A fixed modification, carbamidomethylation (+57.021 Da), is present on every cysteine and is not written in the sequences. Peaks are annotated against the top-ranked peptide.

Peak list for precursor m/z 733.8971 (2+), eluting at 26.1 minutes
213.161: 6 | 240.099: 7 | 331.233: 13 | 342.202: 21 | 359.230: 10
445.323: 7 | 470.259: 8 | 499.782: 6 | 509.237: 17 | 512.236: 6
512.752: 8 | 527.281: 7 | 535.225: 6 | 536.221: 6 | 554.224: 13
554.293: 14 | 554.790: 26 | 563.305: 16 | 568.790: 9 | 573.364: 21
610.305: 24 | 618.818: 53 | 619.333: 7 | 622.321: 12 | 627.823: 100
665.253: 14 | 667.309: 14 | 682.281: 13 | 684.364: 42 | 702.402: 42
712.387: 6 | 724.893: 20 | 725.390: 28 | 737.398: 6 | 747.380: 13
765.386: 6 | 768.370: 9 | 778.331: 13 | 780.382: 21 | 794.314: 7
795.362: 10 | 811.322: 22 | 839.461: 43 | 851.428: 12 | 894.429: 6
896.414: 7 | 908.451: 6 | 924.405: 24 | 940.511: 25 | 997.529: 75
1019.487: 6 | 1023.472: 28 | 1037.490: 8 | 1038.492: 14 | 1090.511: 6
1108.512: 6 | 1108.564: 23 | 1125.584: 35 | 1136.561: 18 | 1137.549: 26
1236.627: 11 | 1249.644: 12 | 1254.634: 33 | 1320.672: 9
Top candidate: none found
Observed mass: 1465.780 Da

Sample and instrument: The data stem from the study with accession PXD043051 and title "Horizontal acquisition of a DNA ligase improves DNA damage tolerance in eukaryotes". The sample under study is from Adineta vaga. enzyme=trypsin. MS used: timsTOF Pro.